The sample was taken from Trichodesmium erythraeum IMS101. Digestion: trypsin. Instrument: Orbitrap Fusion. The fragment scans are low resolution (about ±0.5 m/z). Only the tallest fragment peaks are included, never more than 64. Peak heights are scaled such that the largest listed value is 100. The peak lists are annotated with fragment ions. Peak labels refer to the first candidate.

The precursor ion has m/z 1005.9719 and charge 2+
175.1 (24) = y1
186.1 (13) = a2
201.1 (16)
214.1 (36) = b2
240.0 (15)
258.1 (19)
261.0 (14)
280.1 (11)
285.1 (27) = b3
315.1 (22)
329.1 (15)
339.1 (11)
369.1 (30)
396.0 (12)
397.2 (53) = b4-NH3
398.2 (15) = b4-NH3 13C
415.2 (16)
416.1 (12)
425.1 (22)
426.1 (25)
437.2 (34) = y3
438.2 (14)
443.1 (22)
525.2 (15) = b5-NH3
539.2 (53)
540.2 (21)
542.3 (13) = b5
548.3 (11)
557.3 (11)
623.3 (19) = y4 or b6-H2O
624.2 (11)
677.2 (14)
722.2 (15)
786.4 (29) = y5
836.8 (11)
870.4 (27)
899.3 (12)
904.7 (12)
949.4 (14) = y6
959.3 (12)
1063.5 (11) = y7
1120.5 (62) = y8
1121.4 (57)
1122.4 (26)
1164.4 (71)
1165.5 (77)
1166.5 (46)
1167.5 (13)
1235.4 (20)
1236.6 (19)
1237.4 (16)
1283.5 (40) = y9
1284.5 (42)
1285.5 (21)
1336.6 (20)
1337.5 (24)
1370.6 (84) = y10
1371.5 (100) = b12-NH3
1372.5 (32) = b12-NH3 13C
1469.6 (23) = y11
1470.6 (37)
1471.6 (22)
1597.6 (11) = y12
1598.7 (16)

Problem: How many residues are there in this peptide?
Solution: Length: 16 residues.

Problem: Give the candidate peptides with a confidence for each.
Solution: VNAEQVSYGNYYWYVR (prob. 99%)

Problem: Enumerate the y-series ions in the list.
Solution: y1, y3, y5, y6, y7, y8, y9, y10, y11 and y12.

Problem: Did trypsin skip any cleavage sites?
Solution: Missed cleavages: none.